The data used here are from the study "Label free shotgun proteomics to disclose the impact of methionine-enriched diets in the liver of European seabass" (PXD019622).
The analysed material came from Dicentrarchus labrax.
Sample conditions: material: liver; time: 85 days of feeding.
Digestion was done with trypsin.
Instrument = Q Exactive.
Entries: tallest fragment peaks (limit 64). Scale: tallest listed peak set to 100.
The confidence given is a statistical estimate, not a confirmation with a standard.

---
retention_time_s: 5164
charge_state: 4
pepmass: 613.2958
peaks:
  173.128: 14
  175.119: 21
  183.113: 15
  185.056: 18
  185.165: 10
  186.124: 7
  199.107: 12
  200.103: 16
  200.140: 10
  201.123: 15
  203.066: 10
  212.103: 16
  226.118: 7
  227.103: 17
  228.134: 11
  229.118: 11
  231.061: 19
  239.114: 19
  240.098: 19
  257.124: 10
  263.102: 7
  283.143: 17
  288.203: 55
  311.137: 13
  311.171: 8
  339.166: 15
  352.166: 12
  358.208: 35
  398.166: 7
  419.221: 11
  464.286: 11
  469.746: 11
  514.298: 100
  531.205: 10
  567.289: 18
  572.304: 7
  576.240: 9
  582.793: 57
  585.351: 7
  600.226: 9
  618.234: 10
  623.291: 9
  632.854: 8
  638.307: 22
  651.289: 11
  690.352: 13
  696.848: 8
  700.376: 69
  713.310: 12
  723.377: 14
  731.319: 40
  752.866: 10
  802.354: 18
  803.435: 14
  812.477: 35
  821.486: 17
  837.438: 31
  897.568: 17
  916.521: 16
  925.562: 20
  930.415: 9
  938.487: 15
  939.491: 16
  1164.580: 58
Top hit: DDGKDSLAQQVEPETHWPELR
Posterior probability: 0.99
Modifications: none
Explained intensity: 66%
Cleavages seen: 14 of 20
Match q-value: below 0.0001
Order not shown by the fragments: G3-D5, V11-E12, P13-E14, P18-E19
Fragment matches:
| m/z | ion |
|---|---|
| 173.128 | int. SL-CO |
| 175.119 | y1 |
| 183.113 | int. SL-H2O |
| 186.124 | int. GK |
| 199.107 | int. EP-CO |
| 200.103 | int. AQ |
| 200.140 | int. QV-CO |
| 201.123 | int. SL |
| 203.066 | a2 |
| 227.103 | int. EP |
| 228.134 | int. QV |
| 229.118 | int. VE |
| 231.061 | b2 |
| 239.114 | int. TH |
| 257.124 | int. QQ |
| 288.203 | y2 |
| 398.166 | b4-H2O |
| 419.221 | y6(2+) |
| 469.746 | y7(2+) |
| 514.298 | y4 |
| 531.205 | b5 |
| 582.793 | y9(2+) |
| 600.226 | b6-H2O |
| 618.234 | b6 |
| 638.307 | y10-H2O(2+) |
| 651.289 | int. PETHW |
| 696.848 | y11(2+) |
| 700.376 | y5 |
| 713.310 | b7-H2O |
| 731.319 | b7 |
| 802.354 | b8 |
| 837.438 | y6 |
| 930.415 | b9 |
| 938.487 | y7 |
| 939.491 | y7+i |
| 1164.580 | y9 |
Probably co-isolated: LRPAFLGGIMQGSGNKPPGLVPNK, charge 4, m/z 612.84; its peaks: y3 358.208, b5 585.351, b8 812.477, y8 821.486, b9 925.562